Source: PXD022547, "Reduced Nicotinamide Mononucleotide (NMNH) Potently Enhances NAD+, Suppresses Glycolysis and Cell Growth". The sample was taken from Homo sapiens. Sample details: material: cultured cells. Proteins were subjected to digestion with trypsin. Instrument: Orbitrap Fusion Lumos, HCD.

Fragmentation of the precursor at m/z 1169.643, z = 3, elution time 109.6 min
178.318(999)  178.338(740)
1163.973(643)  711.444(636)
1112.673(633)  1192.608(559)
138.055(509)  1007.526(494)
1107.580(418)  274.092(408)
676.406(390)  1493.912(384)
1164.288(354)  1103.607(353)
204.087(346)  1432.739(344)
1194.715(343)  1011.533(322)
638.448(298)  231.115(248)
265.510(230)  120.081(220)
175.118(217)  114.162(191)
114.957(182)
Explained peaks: 1163.973 (precursor-NH3³⁺), 711.444 (y6), 1192.608 (b19²⁺), 1007.526 (b15²⁺), 1107.580 (b17²⁺), 1493.912 (y14), 1194.715 (y11), 175.118 (y1)
Possible identities:
1. (+229.16)-DTTMYAVSADSK(+229.16)GLDTVVALLADVVLQPR	60%
Observed mass: 3505.907 Da